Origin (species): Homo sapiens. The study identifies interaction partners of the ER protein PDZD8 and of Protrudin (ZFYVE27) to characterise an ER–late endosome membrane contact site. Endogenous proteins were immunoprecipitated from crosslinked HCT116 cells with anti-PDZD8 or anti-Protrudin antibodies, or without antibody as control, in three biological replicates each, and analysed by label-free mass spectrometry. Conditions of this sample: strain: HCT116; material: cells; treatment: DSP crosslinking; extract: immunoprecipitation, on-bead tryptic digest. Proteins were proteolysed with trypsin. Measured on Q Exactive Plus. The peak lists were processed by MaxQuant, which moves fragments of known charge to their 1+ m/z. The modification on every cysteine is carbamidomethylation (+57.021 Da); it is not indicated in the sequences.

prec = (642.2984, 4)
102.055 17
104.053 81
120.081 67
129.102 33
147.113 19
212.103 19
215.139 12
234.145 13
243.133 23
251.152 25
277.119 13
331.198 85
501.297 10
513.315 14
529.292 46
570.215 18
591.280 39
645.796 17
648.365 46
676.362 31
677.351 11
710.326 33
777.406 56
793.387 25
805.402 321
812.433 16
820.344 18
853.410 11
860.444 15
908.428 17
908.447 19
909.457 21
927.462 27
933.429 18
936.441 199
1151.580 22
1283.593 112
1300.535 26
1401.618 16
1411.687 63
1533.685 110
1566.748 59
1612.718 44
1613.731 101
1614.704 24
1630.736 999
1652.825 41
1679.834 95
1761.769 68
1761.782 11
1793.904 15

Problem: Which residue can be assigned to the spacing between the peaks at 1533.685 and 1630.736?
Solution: The residue mass of proline (P) is 97.053, which matches the gap of 97.051.

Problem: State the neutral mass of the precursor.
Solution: By the relation M = (m/z − 1.00728) × 4, M is 2565.164 Da.

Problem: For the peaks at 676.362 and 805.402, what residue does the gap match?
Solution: The interval measures 129.040 and matches glutamate (E), residue mass 129.043.

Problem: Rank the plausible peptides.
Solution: LRCVFEMPNENDKLNDMEPSK (high)

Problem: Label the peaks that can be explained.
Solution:
| m/z | ion |
|---|---|
| 102.055 | immonium E |
| 104.053 | immonium M |
| 120.081 | immonium F |
| 129.102 | y1-H2O+ |
| 147.113 | y1+ |
| 212.103 | int PN |
| 234.145 | y2+ |
| 277.119 | int FE |
| 331.198 | y3+ |
| 501.297 | a4+ |
| 529.292 | b4+ |
| 570.215 | int PNEND |
| 591.280 | y5+ |
| 645.796 | y11++ |
| 648.365 | a5+ |
| 676.362 | b5+ |
| 710.326 | y12++ |
| 777.406 | a6+ |
| 805.402 | b6+ |
| 820.344 | y7+ |
| 908.447 | a7+ |
| 909.457 | a7+ isotope |
| 933.429 | y8+ |
| 936.441 | b7+ |
| 1283.593 | p++ |
| 1401.618 | y12-H2O+ |
| 1533.685 | y13+ |
| 1612.718 | y14-H2O+ |
| 1630.736 | y14+ |
| 1761.782 | y15+ |

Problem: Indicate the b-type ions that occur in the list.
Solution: b4, b5, b6 and b7.

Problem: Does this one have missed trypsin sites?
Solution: Cleavage was missed after R2 and K13, for a total of 2.